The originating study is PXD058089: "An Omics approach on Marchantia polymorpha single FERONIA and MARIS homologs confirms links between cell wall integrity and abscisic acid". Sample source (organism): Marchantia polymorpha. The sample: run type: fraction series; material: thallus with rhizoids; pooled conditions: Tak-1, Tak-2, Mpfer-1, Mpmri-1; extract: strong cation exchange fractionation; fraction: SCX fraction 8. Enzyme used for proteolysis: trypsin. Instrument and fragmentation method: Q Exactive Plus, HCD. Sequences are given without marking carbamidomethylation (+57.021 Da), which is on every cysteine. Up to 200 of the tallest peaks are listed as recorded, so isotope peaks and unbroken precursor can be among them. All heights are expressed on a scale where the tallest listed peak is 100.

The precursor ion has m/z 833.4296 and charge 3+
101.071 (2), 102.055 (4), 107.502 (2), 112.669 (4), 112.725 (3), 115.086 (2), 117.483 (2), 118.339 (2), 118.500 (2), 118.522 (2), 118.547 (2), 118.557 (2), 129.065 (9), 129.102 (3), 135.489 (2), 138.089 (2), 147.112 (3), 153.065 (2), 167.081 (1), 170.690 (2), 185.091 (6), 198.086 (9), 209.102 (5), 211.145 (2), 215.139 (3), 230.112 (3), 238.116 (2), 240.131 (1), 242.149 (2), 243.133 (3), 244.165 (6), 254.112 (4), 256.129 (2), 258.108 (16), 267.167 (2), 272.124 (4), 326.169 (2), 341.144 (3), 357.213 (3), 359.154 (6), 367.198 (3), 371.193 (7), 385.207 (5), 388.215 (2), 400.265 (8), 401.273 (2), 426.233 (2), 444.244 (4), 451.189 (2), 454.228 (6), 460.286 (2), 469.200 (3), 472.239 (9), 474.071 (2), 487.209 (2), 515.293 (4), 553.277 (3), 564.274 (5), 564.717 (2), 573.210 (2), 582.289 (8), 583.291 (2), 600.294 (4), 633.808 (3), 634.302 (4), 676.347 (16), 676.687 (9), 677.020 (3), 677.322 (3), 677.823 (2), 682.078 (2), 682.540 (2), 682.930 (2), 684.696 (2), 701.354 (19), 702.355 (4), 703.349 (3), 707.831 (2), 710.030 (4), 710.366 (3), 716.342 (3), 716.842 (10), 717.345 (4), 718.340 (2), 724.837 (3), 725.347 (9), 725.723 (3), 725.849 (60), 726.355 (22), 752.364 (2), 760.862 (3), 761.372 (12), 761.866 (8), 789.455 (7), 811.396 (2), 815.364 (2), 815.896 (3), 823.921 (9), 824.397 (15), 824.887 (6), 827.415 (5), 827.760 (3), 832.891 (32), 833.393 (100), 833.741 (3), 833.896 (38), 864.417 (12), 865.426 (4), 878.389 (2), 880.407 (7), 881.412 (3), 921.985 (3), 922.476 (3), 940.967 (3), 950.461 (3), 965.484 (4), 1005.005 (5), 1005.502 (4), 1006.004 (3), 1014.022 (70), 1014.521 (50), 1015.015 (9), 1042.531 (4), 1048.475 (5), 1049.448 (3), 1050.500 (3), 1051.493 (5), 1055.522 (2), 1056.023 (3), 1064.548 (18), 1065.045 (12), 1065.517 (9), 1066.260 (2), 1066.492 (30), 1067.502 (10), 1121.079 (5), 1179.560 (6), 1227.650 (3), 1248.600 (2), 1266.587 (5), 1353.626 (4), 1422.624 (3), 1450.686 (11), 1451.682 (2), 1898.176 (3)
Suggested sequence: GAELTPSGSEDKVSEQQRPLLEK (prob. 90%)
Mods: none
Elemental formula: C105H176N30O40
Calculated monoisotopic mass: 2497.2660 Da
Bonds covered: 10 of 22
From protein: Choline transporter-like protein (AXG93_2960s1450, A0A176WA35)
Position in protein: 2-24
Organism: Marchantia polymorpha
Neutral mass: 2497.267 Da
Order not shown by the fragments: G1-A2, G8-V13, S14-R18, P19-L20, L21-E22
Identified fragments:
* 147.112 = y1
* 1227.650 = y10
* 921.985 = y16++
* 965.484 = y17++
* 1014.022 = y18++
* 1064.548 = y19++
* 1121.079 = y20++
* 129.065 = b2
* 258.108 = b3
* 371.193 = b4
* 472.239 = b5
* 950.461 = b18++
* 1055.522 = b20++
* 129.102 = y1-H2O
* 1005.005 = y18-H2O++
* 454.228 = b5-H2O
* 101.071 = a2
* 230.112 = a3
* 444.244 = a5
* 827.415 = parent-H2O+++
* 827.760 = parent-NH3+++
* 573.210 = PSGSED internal
* 102.055 = imm(E)
* 1005.502 = y18-H2O++ 13C
* 1006.004 = y18-H2O++ 13C2
* 1014.521 = y18++ 13C
* 1015.015 = y18++ 13C2
* 1056.023 = b20++ 13C
* 1065.045 = y19++ 13C